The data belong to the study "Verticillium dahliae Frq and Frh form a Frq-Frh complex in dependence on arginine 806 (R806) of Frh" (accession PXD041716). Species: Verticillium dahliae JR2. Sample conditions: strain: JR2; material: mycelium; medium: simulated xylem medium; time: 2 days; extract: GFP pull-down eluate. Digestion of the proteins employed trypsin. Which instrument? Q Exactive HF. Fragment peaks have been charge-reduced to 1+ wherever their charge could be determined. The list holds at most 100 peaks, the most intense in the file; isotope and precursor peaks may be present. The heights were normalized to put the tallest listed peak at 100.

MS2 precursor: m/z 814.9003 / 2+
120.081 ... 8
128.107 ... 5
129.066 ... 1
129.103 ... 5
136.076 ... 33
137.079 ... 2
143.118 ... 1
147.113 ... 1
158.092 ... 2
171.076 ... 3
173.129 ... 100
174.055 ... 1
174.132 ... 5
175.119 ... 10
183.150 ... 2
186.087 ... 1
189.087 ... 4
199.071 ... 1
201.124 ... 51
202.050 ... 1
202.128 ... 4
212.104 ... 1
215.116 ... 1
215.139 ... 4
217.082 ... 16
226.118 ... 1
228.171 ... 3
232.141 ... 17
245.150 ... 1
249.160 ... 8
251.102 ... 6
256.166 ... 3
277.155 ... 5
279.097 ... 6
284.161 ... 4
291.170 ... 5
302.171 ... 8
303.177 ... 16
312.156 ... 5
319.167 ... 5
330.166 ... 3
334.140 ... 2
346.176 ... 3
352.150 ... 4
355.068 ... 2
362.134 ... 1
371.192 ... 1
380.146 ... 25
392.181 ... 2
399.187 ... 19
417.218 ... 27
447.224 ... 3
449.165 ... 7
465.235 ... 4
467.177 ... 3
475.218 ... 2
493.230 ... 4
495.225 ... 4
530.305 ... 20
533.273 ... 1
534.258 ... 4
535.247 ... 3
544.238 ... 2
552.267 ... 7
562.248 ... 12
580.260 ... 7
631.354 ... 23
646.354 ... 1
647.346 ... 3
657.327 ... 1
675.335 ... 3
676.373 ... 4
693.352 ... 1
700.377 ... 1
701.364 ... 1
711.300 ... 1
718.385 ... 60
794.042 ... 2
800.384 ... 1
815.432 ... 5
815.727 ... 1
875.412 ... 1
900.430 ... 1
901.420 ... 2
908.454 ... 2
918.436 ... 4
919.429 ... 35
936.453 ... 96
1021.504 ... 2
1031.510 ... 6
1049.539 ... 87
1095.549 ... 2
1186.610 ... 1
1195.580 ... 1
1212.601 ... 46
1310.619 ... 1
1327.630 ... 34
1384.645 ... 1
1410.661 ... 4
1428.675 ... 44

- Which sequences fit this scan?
  SITDYLW(diox)STLNAGR - good, 90%

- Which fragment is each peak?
  int. AG = 129.066 | imm Y = 136.076 | imm Y isotope = 137.079 | y1-NH3 = 158.092 | int. ST-H2O = 171.076 | a2 = 173.129 | a2 isotope = 174.132 | y1 = 175.119 | int. NA = 186.087 | int. ST = 189.087 | int. TD-H2O = 199.071 | b2 = 201.124 | b2 isotope = 202.128 | y2-NH3 = 215.116 | int. IT = 215.139 | int. TD = 217.082 | y2 = 232.141 | int. YL-CO = 249.160 | int. DY-CO = 251.102 | int. YL = 277.155 | int. DY = 279.097 | b3-H2O = 284.161 | b3 = 302.171 | y3 = 303.177 | int. ITD-H2O = 312.156 | int. ITD = 330.166 | int. TDY-H2O = 362.134 | int. TDY = 380.146 | int. DYL = 392.181 | b4-H2O = 399.187 | y4 = 417.218 | int. ITDY = 493.230 | int. YLW(diox) = 495.225 | y5 = 530.305 | a5 = 552.267 | b5-H2O = 562.248 | b5 = 580.260 | y6 = 631.354 | b6-H2O = 675.335 | b6 = 693.352 | y7-H2O = 700.377 | y7-NH3 = 701.364 | y7 = 718.385 | y8-H2O = 918.436 | y8-NH3 = 919.429 | y8 = 936.453 | y9 = 1049.539 | y10-NH3 = 1195.580 | y11 = 1327.630 | y12-H2O = 1410.661 | y12 = 1428.675